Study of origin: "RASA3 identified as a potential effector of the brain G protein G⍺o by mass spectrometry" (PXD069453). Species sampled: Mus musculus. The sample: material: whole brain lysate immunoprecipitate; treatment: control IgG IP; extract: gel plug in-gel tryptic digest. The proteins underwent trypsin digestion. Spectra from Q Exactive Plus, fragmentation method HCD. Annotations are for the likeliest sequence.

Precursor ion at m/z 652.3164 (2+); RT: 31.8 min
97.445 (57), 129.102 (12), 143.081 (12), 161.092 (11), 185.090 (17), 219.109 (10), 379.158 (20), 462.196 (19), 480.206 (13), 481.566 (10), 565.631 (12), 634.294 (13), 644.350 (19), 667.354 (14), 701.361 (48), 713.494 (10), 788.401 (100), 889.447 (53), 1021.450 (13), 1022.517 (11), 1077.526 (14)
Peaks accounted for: 185.090: PS internal, 644.350: y6, 701.361: y7, 788.401: y8, 889.447: y9, 1077.526: y11
Putative peptide: EPSTTSGGGQLNR - 0.90
Modifications: none
Monoisotopic mass: 1302.6164 Da
Mass error: +1.4 ppm
From protein: RAB11-binding protein RELCH (Relch, Q148V7)
Location: 165-177
Organism: Mus musculus